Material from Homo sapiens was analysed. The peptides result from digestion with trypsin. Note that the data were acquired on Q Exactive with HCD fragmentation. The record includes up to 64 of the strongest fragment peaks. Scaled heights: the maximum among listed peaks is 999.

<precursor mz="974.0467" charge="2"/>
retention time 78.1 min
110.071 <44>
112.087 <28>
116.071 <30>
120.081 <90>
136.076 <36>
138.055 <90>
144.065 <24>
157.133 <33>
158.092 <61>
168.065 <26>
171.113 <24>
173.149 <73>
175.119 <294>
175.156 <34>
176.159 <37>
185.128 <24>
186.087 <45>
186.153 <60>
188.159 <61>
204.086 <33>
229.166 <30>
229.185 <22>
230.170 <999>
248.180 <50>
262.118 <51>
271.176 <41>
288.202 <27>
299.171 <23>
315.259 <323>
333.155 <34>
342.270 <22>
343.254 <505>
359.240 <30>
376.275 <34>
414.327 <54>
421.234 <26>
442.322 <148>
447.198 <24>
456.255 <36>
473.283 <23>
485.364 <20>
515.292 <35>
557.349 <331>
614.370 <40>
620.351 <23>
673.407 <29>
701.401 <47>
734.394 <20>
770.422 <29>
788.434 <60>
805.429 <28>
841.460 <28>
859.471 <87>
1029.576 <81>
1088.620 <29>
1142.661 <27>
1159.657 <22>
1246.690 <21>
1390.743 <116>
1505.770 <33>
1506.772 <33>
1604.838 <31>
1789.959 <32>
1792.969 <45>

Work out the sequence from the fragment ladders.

Precursor at m/z 974.0467 and 2+, hence neutral mass 1946.079 Da.

With water plus a proton (19.018) as the starting point, the y ladder from the C-terminus reads:
y1 175.119: +156.101 = R
y2 288.202: +113.083 = L/I
y3 359.240: +71.038 = A
y4 473.283: +114.043 = N
y5 620.351: +147.068 = F
y6 734.394: +114.043 = N
y7 805.429: +71.035 = A
y? 1088.620: +283.191 = a gap of unknown composition
y? 1159.657: +71.037 = A
y? 1246.690: +87.033 = S
y? 1390.743: +144.053 = perhaps G + S (order unknown)
y? 1505.770: +115.027 = D
y? 1604.838: +99.068 = V
MH+ exceeds the last y ion by 342.25, corresponding to L/I with the terminal +229.16

b ions read from the N-terminal end; the starting point is a proton (1.007):
b1 343.254: +342.247 = L/I with the terminal +229.16
b2 442.322: +99.068 = V
b3 557.349: +115.027 = D
b4 614.370: +57.021 = G
b5 701.401: +87.031 = S
b6 788.434: +87.033 = S
b7 859.471: +71.037 = A
b9 1029.576: +170.105 = perhaps A + V, or G + L/I (order unknown)
b10 1142.661: +113.085 = L/I

That gives [TMT6plex]-LVDGSSA[170.105]LANFNALR; these steps do not settle the rest. Mass does not tell L from I, so L stands for either.

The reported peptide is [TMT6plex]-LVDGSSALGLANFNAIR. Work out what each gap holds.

170.105: LG, 170.106 by calculation
The peptide's calculated mass is 1946.079 Da.

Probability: 99%
Assignments: imm(R-NH3) at 112.087, imm(F) at 120.081, internal AL-CO at 157.133, y_1-NH3+ at 158.092, internal LG at 171.113, y_1+ at 175.119, internal AL at 185.128, internal AN at 186.087, whole tag at 230.170, internal NF at 262.118, y_2-NH3+ at 271.176, y_2+ at 288.202, internal LAN at 299.171, a_1+ at 315.259, internal ANF at 333.155, b_1+ at 343.254, y_3+ at 359.240, a_2+ at 414.327, b_2+ at 442.322, internal ANFN at 447.198, y_4-NH3+ at 456.255, y_4+ at 473.283, b_3+ at 557.349, b_4+ at 614.370, y_5+ at 620.351, a_5+ at 673.407, b_5+ at 701.401, y_6+ at 734.394, b_6-H2O+ at 770.422, b_6+ at 788.434, y_7+ at 805.429, b_7-H2O+ at 841.460, b_7+ at 859.471, b_9+ at 1029.576, y_10+ at 1088.620, b_10+ at 1142.661, y_11+ at 1159.657, y_12+ at 1246.690, y_14+ at 1390.743, y_15+ at 1505.770, y_15+ isotope at 1506.772, y_16+ at 1604.838